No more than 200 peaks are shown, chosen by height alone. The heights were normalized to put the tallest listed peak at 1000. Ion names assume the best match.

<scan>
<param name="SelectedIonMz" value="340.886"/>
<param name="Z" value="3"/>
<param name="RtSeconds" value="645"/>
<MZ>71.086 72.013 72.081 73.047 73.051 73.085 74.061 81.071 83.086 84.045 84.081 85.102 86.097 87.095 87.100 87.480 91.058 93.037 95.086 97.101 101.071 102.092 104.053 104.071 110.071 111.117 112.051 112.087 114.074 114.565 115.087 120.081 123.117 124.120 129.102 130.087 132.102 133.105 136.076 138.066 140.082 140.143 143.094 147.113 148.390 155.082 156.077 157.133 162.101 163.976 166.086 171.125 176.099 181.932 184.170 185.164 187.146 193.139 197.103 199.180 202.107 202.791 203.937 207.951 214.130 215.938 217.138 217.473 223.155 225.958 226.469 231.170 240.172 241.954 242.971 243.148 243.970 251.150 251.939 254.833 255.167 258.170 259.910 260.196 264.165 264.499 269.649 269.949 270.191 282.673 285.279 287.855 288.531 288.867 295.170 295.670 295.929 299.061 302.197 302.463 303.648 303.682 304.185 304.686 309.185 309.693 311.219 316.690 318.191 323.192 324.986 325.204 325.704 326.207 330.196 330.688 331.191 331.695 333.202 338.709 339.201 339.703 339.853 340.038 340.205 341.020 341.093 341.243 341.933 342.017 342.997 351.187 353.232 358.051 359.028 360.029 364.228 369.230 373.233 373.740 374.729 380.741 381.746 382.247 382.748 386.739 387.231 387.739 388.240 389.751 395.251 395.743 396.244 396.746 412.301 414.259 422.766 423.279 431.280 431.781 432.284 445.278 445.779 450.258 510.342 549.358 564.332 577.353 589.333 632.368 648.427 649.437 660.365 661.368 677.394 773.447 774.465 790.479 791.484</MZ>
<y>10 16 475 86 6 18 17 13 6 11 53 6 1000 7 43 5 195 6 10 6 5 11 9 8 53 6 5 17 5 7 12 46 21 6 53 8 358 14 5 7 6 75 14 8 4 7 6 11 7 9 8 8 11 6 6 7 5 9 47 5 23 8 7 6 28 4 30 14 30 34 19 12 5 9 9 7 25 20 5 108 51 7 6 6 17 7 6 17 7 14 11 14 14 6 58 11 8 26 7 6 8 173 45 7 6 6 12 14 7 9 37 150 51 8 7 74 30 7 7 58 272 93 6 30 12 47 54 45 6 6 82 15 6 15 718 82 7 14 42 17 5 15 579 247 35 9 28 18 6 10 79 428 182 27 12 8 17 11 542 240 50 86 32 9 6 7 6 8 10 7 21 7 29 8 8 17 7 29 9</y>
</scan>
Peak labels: 132.102 = y1; 231.170 = y2; 214.130 = b2; 351.187 = b3; 176.099 = b3^2; 450.258 = b4; 303.682 = b5^2; 677.394 = b6; 339.201 = b6^2; 790.479 = b7; 395.743 = b7^2; 445.278 = b8^2; 197.103 = b2-NH3; 589.333 = b5-NH3; 295.170 = b5-NH3^2; 660.365 = b6-NH3; 330.196 = b6-H2O^2; 330.688 = b6-NH3^2; 773.447 = b7-NH3; 386.739 = b7-H2O^2; 387.231 = b7-NH3^2; 323.192 = a3; 72.081 = imm V; 86.097 = imm L/I; 110.071 = imm H; 112.087 = imm R-NH3; 73.085 = imm V M+1; 87.100 = imm L/I M+1; 133.105 = y1 M+1; 295.670 = b5-NH3^2 M+1; 304.185 = b5^2 M+1; 304.686 = b5^2 M+2; 331.191 = b6-NH3^2 M+1; 331.695 = b6-NH3^2 M+2; 339.703 = b6^2 M+1; 340.205 = b6^2 M+2; 396.244 = b7^2 M+1; 396.746 = b7^2 M+2; 445.779 = b8^2 M+1; 661.368 = b6-NH3 M+1; 791.484 = b7 M+1
Ranked matches: {"GRHVRALVL": "99%"}
Observed mass: 1019.636 Da

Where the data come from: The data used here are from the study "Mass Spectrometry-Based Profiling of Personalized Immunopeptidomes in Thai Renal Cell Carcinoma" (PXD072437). The sample material stems from Homo sapiens. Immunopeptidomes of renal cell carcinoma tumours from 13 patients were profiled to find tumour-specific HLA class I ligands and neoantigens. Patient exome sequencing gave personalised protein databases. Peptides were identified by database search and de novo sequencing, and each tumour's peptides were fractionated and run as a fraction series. Digestion protocol: none (no protease). The measurements were made on Q Exactive HF.